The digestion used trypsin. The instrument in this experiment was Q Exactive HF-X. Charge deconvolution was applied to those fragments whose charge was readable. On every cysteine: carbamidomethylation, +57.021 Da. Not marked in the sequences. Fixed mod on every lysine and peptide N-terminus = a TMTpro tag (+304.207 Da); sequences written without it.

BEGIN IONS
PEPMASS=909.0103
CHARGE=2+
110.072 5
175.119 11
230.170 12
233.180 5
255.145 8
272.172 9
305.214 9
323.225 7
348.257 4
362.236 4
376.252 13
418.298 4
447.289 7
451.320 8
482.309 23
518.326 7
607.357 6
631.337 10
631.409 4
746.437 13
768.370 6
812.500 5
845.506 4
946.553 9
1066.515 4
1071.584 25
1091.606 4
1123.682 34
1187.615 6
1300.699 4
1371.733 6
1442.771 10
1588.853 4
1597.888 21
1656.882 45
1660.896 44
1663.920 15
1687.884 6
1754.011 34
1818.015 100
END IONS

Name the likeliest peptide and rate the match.
AAALDVTYPEPLPR, confident, 99%

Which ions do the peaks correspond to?
y1 175.119; y2 272.172; y4 482.309; y9 1071.584; b1 376.252; b2 447.289; b3 518.326; b4 631.409; b5 746.437; b6 845.506; b7 946.553; y2-NH3 255.145; b8-H2O 1091.606; a1 348.257; tag ion 305.214